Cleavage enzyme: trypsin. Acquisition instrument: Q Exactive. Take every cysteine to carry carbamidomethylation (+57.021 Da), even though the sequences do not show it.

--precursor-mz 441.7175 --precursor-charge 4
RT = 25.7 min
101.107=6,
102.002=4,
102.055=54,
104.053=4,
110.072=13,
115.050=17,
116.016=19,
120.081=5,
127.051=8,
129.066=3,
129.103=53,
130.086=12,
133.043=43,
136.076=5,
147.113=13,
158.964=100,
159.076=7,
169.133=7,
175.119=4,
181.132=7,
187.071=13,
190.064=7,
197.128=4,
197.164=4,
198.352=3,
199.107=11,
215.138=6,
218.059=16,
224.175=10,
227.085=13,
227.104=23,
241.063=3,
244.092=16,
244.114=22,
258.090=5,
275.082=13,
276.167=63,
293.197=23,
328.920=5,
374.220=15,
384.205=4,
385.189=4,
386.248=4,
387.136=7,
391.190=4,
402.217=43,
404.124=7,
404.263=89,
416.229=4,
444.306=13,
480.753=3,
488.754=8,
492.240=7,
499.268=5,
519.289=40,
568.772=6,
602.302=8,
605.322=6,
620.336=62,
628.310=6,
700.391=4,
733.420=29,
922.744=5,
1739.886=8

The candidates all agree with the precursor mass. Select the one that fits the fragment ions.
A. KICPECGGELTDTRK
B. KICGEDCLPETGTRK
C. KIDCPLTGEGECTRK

A fits best. b and y ions that find a matching peak: 10 for A, 3 for B and 2 for C.

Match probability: 99%
Fragment assignments: y3+ = 404.263, y5+ = 620.336, E immonium = 102.055, y1-H2O+ = 129.103, b3+ = 402.217, C(cam) immonium = 133.043, y4+ = 519.289, y6+ = 733.420, internal-GGE = 244.092, a3+ = 374.220, y1+ = 147.113, internal-CGG = 275.082, y1-NH3+ = 130.086, b2-H2O+ = 224.175, y9++ = 488.754, internal-CPE = 387.136, internal-ECGG = 404.124, a1+ = 101.107, b5+ = 628.310, y10++ = 568.772, b4+ = 499.268, y3-H2O+ = 386.248, b3-NH3+ = 385.189, b3-H2O+ = 384.205